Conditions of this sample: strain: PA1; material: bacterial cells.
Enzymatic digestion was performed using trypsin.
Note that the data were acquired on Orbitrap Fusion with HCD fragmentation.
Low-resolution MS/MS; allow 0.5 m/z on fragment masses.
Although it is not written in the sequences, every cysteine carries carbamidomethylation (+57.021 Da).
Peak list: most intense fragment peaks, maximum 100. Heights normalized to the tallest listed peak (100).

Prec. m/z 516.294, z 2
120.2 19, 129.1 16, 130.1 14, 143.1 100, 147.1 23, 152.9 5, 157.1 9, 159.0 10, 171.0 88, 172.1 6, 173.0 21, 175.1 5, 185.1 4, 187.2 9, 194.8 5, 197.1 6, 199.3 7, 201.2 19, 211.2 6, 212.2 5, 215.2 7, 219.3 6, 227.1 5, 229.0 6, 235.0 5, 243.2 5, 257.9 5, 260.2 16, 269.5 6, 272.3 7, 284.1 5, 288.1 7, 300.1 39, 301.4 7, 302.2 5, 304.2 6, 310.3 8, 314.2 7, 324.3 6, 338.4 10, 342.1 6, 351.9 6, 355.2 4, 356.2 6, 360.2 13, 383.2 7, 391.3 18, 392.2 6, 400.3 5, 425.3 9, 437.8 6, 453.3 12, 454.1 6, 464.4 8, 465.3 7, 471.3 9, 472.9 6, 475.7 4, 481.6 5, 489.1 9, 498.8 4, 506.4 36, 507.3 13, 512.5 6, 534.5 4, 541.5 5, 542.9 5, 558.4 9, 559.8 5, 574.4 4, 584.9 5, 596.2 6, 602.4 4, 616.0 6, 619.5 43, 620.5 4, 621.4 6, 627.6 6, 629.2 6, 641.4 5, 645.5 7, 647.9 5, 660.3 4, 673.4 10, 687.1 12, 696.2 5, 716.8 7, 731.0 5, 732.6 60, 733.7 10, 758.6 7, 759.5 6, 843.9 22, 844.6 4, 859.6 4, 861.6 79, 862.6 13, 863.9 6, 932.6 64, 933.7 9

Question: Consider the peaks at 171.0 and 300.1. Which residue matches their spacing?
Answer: It works out to 129.1, which fits glutamate (E) (residue mass 129.0).

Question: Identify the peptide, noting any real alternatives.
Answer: VAELLDMLK
Confidence: 0.99
Close rivals: -

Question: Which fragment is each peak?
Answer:
- y1-H2O, 129.1
- a2, 143.1
- y1, 147.1
- b2, 171.0
- y2, 260.2
- a3, 272.3
- b3, 300.1
- y3, 391.3
- y3 13C, 392.2
- y4, 506.4
- y5-NH3, 602.4
- y5, 619.5
- y5 13C, 620.5
- b6, 641.4
- y6, 732.6
- y6 13C, 733.7
- y7, 861.6
- y7 13C, 862.6
- y8, 932.6
- y8 13C, 933.7

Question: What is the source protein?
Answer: ABC transporter ATP-binding protein (KEC54_07120, A0AAX3WIA8), residues 145 to 153; number of other genes with the same peptide: 2.

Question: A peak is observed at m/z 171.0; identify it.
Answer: Assignment for m/z 171.0: b2, i.e. the first 2 residues (VA), charge 1+.